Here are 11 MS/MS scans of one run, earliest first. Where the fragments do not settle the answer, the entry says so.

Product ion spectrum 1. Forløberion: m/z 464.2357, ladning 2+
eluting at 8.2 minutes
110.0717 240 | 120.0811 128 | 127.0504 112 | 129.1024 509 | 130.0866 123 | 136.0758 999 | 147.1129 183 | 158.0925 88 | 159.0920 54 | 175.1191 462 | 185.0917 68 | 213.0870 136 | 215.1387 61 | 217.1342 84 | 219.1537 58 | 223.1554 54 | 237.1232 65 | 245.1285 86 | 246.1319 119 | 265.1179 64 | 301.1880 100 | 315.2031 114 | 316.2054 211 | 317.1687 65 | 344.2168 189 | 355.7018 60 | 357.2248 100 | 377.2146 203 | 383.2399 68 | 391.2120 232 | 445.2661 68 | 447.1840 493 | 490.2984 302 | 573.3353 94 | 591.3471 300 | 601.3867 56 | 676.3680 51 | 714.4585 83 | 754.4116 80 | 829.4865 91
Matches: {"GDYTLTTR isolated at M+1": "secure"}
Modifications: none; Chemical formula: C39H63N11O15; Observed mass: 926.457 Da (M+1 peak)
Assignments:
110.0717 240 <unknown> | 120.0811 128 <unknown> | 127.0504 112 <unknown> | 129.1024 509 <unknown> | 130.0866 123 <unknown> | 136.0758 999 <Y immonium> | 147.1129 183 <unknown> | 158.0925 88 <y1-NH3> | 159.0920 54 <unknown> | 175.1191 462 <y1> | 185.0917 68 <unknown> | 213.0870 136 <unknown> | 215.1387 61 <unknown> | 217.1342 84 <unknown> | 219.1537 58 <unknown> | 223.1554 54 <unknown> | 237.1232 65 <unknown> | 245.1285 86 <unknown> | 246.1319 119 <unknown> | 265.1179 64 <unknown> | 301.1880 100 <unknown> | 315.2031 114 <unknown> | 316.2054 211 <unknown> | 317.1687 65 <unknown> | 344.2168 189 <unknown> | 355.7018 60 <unknown> | 357.2248 100 <unknown> | 377.2146 203 <y3> | 383.2399 68 <unknown> | 391.2120 232 <unknown> | 445.2661 68 <unknown> | 447.1840 493 <unknown> | 490.2984 302 <y4> | 573.3353 94 <y5-H2O> | 591.3471 300 <y5> | 601.3867 56 <unknown> | 676.3680 51 <unknown> | 714.4585 83 <unknown> | 754.4116 80 <y6> | 829.4865 91 <unknown>

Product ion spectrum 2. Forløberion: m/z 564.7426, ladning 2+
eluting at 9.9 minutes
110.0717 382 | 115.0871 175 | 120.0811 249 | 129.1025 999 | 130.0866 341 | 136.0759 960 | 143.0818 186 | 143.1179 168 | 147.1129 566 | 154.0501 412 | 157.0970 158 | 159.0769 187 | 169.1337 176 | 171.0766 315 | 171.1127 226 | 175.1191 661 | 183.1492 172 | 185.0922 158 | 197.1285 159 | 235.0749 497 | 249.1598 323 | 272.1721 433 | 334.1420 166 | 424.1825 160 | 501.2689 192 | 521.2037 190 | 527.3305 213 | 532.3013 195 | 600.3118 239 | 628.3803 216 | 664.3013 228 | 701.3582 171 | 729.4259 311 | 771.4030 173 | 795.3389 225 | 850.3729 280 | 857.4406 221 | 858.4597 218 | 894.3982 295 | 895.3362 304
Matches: {"SM(ox)VMGDDMVK": "favoured"}
Observed mass: 1127.471 Da
Assignments:
110.0717 382 <unknown> | 115.0871 175 <unknown> | 120.0811 249 <unknown> | 129.1025 999 <y1-H2O> | 130.0866 341 <y1-NH3> | 136.0759 960 <unknown> | 143.0818 186 <unknown> | 143.1179 168 <unknown> | 147.1129 566 <y1> | 154.0501 412 <unknown> | 157.0970 158 <unknown> | 159.0769 187 <unknown> | 169.1337 176 <unknown> | 171.0766 315 <b2-CH4SO> | 171.1127 226 <unknown> | 175.1191 661 <unknown> | 183.1492 172 <unknown> | 185.0922 158 <unknown> | 197.1285 159 <unknown> | 235.0749 497 <b2> | 249.1598 323 <unknown> | 272.1721 433 <unknown> | 334.1420 166 <b3> | 424.1825 160 <unknown> | 501.2689 192 <unknown> | 521.2037 190 <unknown> | 527.3305 213 <unknown> | 532.3013 195 <unknown> | 600.3118 239 <unknown> | 628.3803 216 <unknown> | 664.3013 228 <y6> | 701.3582 171 <unknown> | 729.4259 311 <unknown> | 771.4030 173 <unknown> | 795.3389 225 <y7> | 850.3729 280 <unknown> | 857.4406 221 <unknown> | 858.4597 218 <unknown> | 894.3982 295 <y8> | 895.3362 304 <unknown>

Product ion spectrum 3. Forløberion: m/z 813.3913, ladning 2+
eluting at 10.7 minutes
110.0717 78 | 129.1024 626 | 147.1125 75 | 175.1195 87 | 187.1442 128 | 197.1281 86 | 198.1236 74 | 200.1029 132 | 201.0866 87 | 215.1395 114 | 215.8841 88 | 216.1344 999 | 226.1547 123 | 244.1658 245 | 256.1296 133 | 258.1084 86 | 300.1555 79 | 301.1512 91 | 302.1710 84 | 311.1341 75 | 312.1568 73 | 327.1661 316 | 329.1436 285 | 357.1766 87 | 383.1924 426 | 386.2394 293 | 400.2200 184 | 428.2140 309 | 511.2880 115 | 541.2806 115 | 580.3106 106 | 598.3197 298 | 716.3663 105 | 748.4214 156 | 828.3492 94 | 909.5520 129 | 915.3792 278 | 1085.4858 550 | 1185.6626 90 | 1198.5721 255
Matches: {"AGAEVIGISGDDAAS(fo)HK": "probable"}
Modifications: formylation on S15; Chemical formula: C67H108N20O27; Observed mass: 1624.768 Da
Assignments:
110.0717 78 <H immonium> | 129.1024 626 <y1-H2O> | 147.1125 75 <y1> | 175.1195 87 <unknown> | 187.1442 128 <unknown> | 197.1281 86 <unknown> | 198.1236 74 <unknown> | 200.1029 132 <b3> | 201.0866 87 <unknown> | 215.1395 114 <unknown> | 215.8841 88 <unknown> | 216.1344 999 <unknown> | 226.1547 123 <unknown> | 244.1658 245 <unknown> | 256.1296 133 <unknown> | 258.1084 86 <internal GAE> | 300.1555 79 <internal AEV> | 301.1512 91 <a4> | 302.1710 84 <unknown> | 311.1341 75 <b4-H2O> | 312.1568 73 <unknown> | 327.1661 316 <unknown> | 329.1436 285 <b4> | 357.1766 87 <internal GAEV> | 383.1924 426 <unknown> | 386.2394 293 <unknown> | 400.2200 184 <a5> | 428.2140 309 <b5> | 511.2880 115 <unknown> | 541.2806 115 <unknown> | 580.3106 106 <b7-H2O> | 598.3197 298 <b7> | 716.3663 105 <unknown> | 748.4214 156 <unknown> | 828.3492 94 <y8> | 909.5520 129 <unknown> | 915.3792 278 <y9> | 1085.4858 550 <y11> | 1185.6626 90 <unknown> | 1198.5721 255 <y12>

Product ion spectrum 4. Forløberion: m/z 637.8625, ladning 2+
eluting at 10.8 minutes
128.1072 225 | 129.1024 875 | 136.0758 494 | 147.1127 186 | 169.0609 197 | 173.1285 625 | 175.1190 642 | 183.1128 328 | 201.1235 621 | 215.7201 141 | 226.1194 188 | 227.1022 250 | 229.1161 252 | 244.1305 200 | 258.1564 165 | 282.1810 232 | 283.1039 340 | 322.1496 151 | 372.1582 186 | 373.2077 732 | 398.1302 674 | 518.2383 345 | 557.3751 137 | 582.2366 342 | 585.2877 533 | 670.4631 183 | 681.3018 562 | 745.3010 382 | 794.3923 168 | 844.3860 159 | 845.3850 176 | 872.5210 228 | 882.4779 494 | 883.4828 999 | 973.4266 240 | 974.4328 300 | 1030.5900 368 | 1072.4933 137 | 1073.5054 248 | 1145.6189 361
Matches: {"KDSASDIVIVAR isolated at M+1": "secure"}
Modifications: none; Chemical formula: C54H96N16O19; Observed mass: 1273.710 Da (M+1 peak)
Assignments:
128.1072 225 <unknown> | 129.1024 875 <unknown> | 136.0758 494 <unknown> | 147.1127 186 <unknown> | 169.0609 197 <unknown> | 173.1285 625 <unknown> | 175.1190 642 <y1> | 183.1128 328 <unknown> | 201.1235 621 <unknown> | 215.7201 141 <unknown> | 226.1194 188 <b2-H2O> | 227.1022 250 <b2-NH3> | 229.1161 252 <unknown> | 244.1305 200 <b2> | 258.1564 165 <unknown> | 282.1810 232 <unknown> | 283.1039 340 <unknown> | 322.1496 151 <unknown> | 372.1582 186 <unknown> | 373.2077 732 <unknown> | 398.1302 674 <unknown> | 518.2383 345 <unknown> | 557.3751 137 <y5> | 582.2366 342 <unknown> | 585.2877 533 <unknown> | 670.4631 183 <y6> | 681.3018 562 <unknown> | 745.3010 382 <unknown> | 794.3923 168 <unknown> | 844.3860 159 <unknown> | 845.3850 176 <unknown> | 872.5210 228 <y8> | 882.4779 494 <unknown> | 883.4828 999 <unknown> | 973.4266 240 <unknown> | 974.4328 300 <unknown> | 1030.5900 368 <y10> | 1072.4933 137 <unknown> | 1073.5054 248 <unknown> | 1145.6189 361 <y11>

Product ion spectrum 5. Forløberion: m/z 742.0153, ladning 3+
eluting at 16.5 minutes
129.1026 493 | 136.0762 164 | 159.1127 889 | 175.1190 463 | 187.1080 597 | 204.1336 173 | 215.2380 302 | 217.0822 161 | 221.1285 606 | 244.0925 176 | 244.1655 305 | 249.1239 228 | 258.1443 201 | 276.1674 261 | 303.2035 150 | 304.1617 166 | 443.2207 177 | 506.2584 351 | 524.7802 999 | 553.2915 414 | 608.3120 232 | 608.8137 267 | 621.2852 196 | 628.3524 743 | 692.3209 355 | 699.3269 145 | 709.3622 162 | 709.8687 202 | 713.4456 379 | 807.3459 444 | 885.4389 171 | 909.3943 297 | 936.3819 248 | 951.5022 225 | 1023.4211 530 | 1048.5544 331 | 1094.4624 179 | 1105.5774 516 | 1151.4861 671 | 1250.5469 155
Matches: {"SVATTEAATAAVGASEDADTETR": "secure"}
Modifications: none; Chemical formula: C88H146N26O41; Observed mass: 2223.024 Da
Assignments:
129.1026 493 <unknown> | 136.0762 164 <unknown> | 159.1127 889 <a2> | 175.1190 463 <y1> | 187.1080 597 <b2> | 204.1336 173 <unknown> | 215.2380 302 <unknown> | 217.0822 161 <internal SE> | 221.1285 606 <unknown> | 244.0925 176 <unknown> | 244.1655 305 <unknown> | 249.1239 228 <unknown> | 258.1443 201 <b3> | 276.1674 261 <y2> | 303.2035 150 <unknown> | 304.1617 166 <unknown> | 443.2207 177 <unknown> | 506.2584 351 <y4> | 524.7802 999 <unknown> | 553.2915 414 <unknown> | 608.3120 232 <unknown> | 608.8137 267 <unknown> | 621.2852 196 <y5> | 628.3524 743 <unknown> | 692.3209 355 <y6> | 699.3269 145 <unknown> | 709.3622 162 <unknown> | 709.8687 202 <unknown> | 713.4456 379 <unknown> | 807.3459 444 <y7> | 885.4389 171 <b10-H2O> | 909.3943 297 <unknown> | 936.3819 248 <y8> | 951.5022 225 <unknown> | 1023.4211 530 <y9> | 1048.5544 331 <unknown> | 1094.4624 179 <y10> | 1105.5774 516 <unknown> | 1151.4861 671 <y11> | 1250.5469 155 <y12>

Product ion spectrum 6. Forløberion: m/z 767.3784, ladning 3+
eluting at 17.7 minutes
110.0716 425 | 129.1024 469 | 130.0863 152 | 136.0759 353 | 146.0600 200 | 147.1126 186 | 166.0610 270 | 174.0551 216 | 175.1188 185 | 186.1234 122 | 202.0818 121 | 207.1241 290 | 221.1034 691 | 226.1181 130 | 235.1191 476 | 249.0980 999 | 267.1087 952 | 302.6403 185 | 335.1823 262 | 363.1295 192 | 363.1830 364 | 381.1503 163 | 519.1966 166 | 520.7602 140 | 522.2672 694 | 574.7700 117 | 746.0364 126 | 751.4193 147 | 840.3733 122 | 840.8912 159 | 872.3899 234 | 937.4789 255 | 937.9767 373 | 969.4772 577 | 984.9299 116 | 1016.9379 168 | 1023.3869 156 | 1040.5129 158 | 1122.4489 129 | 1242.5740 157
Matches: {"GAPHPPQLLM(ox)SDAW(diox)TKPYSR": "outside chance"}
Observed mass: 2299.113 Da
Assignments:
110.0716 425 <H immonium> | 129.1024 469 <unknown> | 130.0863 152 <unknown> | 136.0759 353 <Y immonium> | 146.0600 200 <unknown> | 147.1126 186 <unknown> | 166.0610 270 <unknown> | 174.0551 216 <unknown> | 175.1188 185 <y1> | 186.1234 122 <unknown> | 202.0818 121 <unknown> | 207.1241 290 <unknown> | 221.1034 691 <unknown> | 226.1181 130 <b3> | 235.1191 476 <unknown> | 249.0980 999 <unknown> | 267.1087 952 <unknown> | 302.6403 185 <unknown> | 335.1823 262 <unknown> | 363.1295 192 <unknown> | 363.1830 364 <unknown> | 381.1503 163 <unknown> | 519.1966 166 <unknown> | 520.7602 140 <y8^2> | 522.2672 694 <y4> | 574.7700 117 <unknown> | 746.0364 126 <unknown> | 751.4193 147 <unknown> | 840.3733 122 <unknown> | 840.8912 159 <unknown> | 872.3899 234 <unknown> | 937.4789 255 <unknown> | 937.9767 373 <unknown> | 969.4772 577 <y7> | 984.9299 116 <unknown> | 1016.9379 168 <unknown> | 1023.3869 156 <unknown> | 1040.5129 158 <y8> | 1122.4489 129 <unknown> | 1242.5740 157 <y10>

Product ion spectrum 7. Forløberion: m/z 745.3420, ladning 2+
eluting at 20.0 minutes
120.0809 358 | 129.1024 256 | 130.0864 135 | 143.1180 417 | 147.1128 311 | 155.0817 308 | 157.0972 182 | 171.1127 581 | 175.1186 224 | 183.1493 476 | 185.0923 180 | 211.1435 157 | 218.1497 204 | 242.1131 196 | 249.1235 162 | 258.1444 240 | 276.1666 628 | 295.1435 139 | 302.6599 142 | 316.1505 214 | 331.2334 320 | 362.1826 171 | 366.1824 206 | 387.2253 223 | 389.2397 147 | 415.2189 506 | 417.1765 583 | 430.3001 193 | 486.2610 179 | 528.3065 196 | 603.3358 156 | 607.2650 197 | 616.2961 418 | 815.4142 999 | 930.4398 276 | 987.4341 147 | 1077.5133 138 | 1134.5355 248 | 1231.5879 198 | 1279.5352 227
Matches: {"PLDDSQNITDDTR": "favoured"}
Observed mass: 1488.669 Da
Assignments:
120.0809 358 <unknown> | 129.1024 256 <unknown> | 130.0864 135 <unknown> | 143.1180 417 <unknown> | 147.1128 311 <unknown> | 155.0817 308 <unknown> | 157.0972 182 <unknown> | 171.1127 581 <unknown> | 175.1186 224 <y1> | 183.1493 476 <a2> | 185.0923 180 <unknown> | 211.1435 157 <b2> | 218.1497 204 <unknown> | 242.1131 196 <unknown> | 249.1235 162 <unknown> | 258.1444 240 <unknown> | 276.1666 628 <y2> | 295.1435 139 <unknown> | 302.6599 142 <unknown> | 316.1505 214 <unknown> | 331.2334 320 <unknown> | 362.1826 171 <unknown> | 366.1824 206 <unknown> | 387.2253 223 <unknown> | 389.2397 147 <unknown> | 415.2189 506 <unknown> | 417.1765 583 <unknown> | 430.3001 193 <unknown> | 486.2610 179 <unknown> | 528.3065 196 <unknown> | 603.3358 156 <unknown> | 607.2650 197 <y5> | 616.2961 418 <unknown> | 815.4142 999 <unknown> | 930.4398 276 <unknown> | 987.4341 147 <unknown> | 1077.5133 138 <unknown> | 1134.5355 248 <unknown> | 1231.5879 198 <unknown> | 1279.5352 227 <y11>

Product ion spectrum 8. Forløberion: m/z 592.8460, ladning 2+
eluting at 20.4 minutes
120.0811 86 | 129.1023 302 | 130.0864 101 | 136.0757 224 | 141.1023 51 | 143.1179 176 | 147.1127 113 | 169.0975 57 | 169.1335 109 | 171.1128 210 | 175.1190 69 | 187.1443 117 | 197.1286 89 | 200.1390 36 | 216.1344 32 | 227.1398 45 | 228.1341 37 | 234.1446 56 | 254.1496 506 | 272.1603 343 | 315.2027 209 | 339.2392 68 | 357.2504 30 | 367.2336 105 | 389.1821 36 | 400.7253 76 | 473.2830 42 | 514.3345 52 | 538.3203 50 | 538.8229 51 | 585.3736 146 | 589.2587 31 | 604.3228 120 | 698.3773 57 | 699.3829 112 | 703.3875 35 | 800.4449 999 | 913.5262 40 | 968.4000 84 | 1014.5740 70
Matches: {"AVTIPVMAK(fo)AR": "probable"}
Modifications: formylation on K9; Chemical formula: C52H93N15O14S; Observed mass: 1183.677 Da
Assignments:
120.0811 86 <unknown> | 129.1023 302 <unknown> | 130.0864 101 <unknown> | 136.0757 224 <unknown> | 141.1023 51 <unknown> | 143.1179 176 <a2> | 147.1127 113 <unknown> | 169.0975 57 <unknown> | 169.1335 109 <internal PV-CO> | 171.1128 210 <b2> | 175.1190 69 <y1> | 187.1443 117 <unknown> | 197.1286 89 <internal PV> | 200.1390 36 <internal AK(fo)-CO> | 216.1344 32 <unknown> | 227.1398 45 <unknown> | 228.1341 37 <internal AK(fo)> | 234.1446 56 <unknown> | 254.1496 506 <b3-H2O> | 272.1603 343 <b3> | 315.2027 209 <unknown> | 339.2392 68 <unknown> | 357.2504 30 <unknown> | 367.2336 105 <b4-H2O> | 389.1821 36 <unknown> | 400.7253 76 <y7^2> | 473.2830 42 <y4> | 514.3345 52 <unknown> | 538.3203 50 <unknown> | 538.8229 51 <unknown> | 585.3736 146 <unknown> | 589.2587 31 <unknown> | 604.3228 120 <y5> | 698.3773 57 <unknown> | 699.3829 112 <unknown> | 703.3875 35 <y6> | 800.4449 999 <y7> | 913.5262 40 <y8> | 968.4000 84 <unknown> | 1014.5740 70 <y9>

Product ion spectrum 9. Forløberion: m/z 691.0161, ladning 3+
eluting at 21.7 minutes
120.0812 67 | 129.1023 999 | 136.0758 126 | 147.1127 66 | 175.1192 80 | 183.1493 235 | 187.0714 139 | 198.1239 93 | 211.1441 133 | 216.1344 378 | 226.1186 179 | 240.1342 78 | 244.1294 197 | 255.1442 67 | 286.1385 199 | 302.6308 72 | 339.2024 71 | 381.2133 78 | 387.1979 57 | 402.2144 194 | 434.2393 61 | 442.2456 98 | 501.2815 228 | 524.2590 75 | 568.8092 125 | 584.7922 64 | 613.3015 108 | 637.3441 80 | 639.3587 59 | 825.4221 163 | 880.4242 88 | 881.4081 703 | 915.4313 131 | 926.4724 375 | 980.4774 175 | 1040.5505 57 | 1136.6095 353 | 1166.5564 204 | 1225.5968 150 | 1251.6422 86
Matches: {"EGVVYGAGIGPGVYDIHS(fo)PR": "uncertain"}
Observed mass: 2070.026 Da
Assignments:
120.0812 67 <unknown> | 129.1023 999 <unknown> | 136.0758 126 <Y immonium> | 147.1127 66 <unknown> | 175.1192 80 <y1> | 183.1493 235 <unknown> | 187.0714 139 <b2> | 198.1239 93 <unknown> | 211.1441 133 <unknown> | 216.1344 378 <unknown> | 226.1186 179 <unknown> | 240.1342 78 <unknown> | 244.1294 197 <unknown> | 255.1442 67 <y2-NH3> | 286.1385 199 <b3> | 302.6308 72 <unknown> | 339.2024 71 <unknown> | 381.2133 78 <unknown> | 387.1979 57 <y3> | 402.2144 194 <unknown> | 434.2393 61 <unknown> | 442.2456 98 <unknown> | 501.2815 228 <unknown> | 524.2590 75 <y4> | 568.8092 125 <unknown> | 584.7922 64 <y10^2> | 613.3015 108 <y11^2> | 637.3441 80 <y5> | 639.3587 59 <unknown> | 825.4221 163 <unknown> | 880.4242 88 <unknown> | 881.4081 703 <unknown> | 915.4313 131 <y7> | 926.4724 375 <unknown> | 980.4774 175 <unknown> | 1040.5505 57 <unknown> | 1136.6095 353 <unknown> | 1166.5564 204 <unknown> | 1225.5968 150 <y11> | 1251.6422 86 <unknown>

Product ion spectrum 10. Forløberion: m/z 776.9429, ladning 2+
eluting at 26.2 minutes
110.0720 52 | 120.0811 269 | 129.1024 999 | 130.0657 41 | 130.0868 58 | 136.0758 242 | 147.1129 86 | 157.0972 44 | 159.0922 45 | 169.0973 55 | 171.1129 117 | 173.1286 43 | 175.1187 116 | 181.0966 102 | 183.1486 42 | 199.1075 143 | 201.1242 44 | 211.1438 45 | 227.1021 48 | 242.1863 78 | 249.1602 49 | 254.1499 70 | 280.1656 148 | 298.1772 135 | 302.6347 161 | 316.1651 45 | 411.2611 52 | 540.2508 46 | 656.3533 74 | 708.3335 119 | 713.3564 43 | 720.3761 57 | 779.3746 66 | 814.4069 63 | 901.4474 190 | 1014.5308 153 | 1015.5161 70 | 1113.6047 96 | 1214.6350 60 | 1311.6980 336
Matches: {"LKPTVLSTYFS(fo)IR": "favoured", "LKPTVLST(fo)YFSIR": "outside chance"}
The doubt is over which residue is modified.
Observed mass: 1551.871 Da
Assignments, assuming the first:
110.0720 52 <unknown> | 120.0811 269 <F immonium> | 129.1024 999 <unknown> | 130.0657 41 <unknown> | 130.0868 58 <unknown> | 136.0758 242 <Y immonium> | 147.1129 86 <unknown> | 157.0972 44 <unknown> | 159.0922 45 <unknown> | 169.0973 55 <unknown> | 171.1129 117 <unknown> | 173.1286 43 <unknown> | 175.1187 116 <y1> | 181.0966 102 <unknown> | 183.1486 42 <unknown> | 199.1075 143 <unknown> | 201.1242 44 <unknown> | 211.1438 45 <unknown> | 227.1021 48 <unknown> | 242.1863 78 <b2> | 249.1602 49 <unknown> | 254.1499 70 <unknown> | 280.1656 148 <internal PTV-H2O> | 298.1772 135 <internal PTV> | 302.6347 161 <unknown> | 316.1651 45 <unknown> | 411.2611 52 <internal PTVL> | 540.2508 46 <unknown> | 656.3533 74 <y11^2> | 708.3335 119 <unknown> | 713.3564 43 <y5> | 720.3761 57 <unknown> | 779.3746 66 <unknown> | 814.4069 63 <y6> | 901.4474 190 <y7> | 1014.5308 153 <y8> | 1015.5161 70 <unknown> | 1113.6047 96 <y9> | 1214.6350 60 <y10> | 1311.6980 336 <y11>

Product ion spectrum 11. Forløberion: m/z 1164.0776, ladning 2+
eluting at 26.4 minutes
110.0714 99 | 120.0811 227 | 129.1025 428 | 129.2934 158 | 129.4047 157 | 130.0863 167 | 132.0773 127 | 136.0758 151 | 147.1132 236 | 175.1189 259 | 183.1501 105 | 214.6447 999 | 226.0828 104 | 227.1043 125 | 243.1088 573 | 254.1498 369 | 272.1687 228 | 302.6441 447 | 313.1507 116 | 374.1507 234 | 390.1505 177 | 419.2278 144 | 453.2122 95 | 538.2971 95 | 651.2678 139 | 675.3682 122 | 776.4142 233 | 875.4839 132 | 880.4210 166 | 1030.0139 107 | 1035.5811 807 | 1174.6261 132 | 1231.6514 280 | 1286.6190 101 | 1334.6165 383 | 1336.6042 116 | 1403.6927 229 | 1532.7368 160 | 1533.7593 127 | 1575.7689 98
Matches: {"GTIFFTQEGDGPTTVTGSVS(fo)GLK": "outside chance", "GTIFFTQEGDGPTTVTGS(fo)VSGLK": "outside chance"}
The doubt is over which residue is modified.
Observed mass: 2326.141 Da
Assignments, assuming the first:
110.0714 99 <unknown> | 120.0811 227 <F immonium> | 129.1025 428 <y1-H2O> | 129.2934 158 <unknown> | 129.4047 157 <unknown> | 130.0863 167 <y1-NH3> | 132.0773 127 <unknown> | 136.0758 151 <unknown> | 147.1132 236 <y1> | 175.1189 259 <unknown> | 183.1501 105 <unknown> | 214.6447 999 <unknown> | 226.0828 104 <unknown> | 227.1043 125 <unknown> | 243.1088 573 <unknown> | 254.1498 369 <b3-H2O> | 272.1687 228 <unknown> | 302.6441 447 <unknown> | 313.1507 116 <unknown> | 374.1507 234 <unknown> | 390.1505 177 <unknown> | 419.2278 144 <b4> | 453.2122 95 <unknown> | 538.2971 95 <unknown> | 651.2678 139 <unknown> | 675.3682 122 <y7> | 776.4142 233 <y8> | 875.4839 132 <y9> | 880.4210 166 <unknown> | 1030.0139 107 <unknown> | 1035.5811 807 <unknown> | 1174.6261 132 <y12> | 1231.6514 280 <y13> | 1286.6190 101 <unknown> | 1334.6165 383 <unknown> | 1336.6042 116 <unknown> | 1403.6927 229 <y15> | 1532.7368 160 <y16> | 1533.7593 127 <unknown> | 1575.7689 98 <unknown>

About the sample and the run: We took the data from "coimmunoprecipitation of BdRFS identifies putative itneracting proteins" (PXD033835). Sample from Brachypodium distachyon. Co-IP eluates run briefly on 12.5% SDS-PAGE, excised as single band, reduced, alkylated, in-gel trypsin digested; nanoLC on C18 PepMap 25 cm, 30 min gradient; Q Exactive HF-X top-15 DDA with HCD. Conditions of this sample: material: leaf; health: healthy; extract: co-immunoprecipitation eluate, in-gel trypsin digest. Cleavage enzyme: trypsin. Tandem mass spectra were obtained by HCD.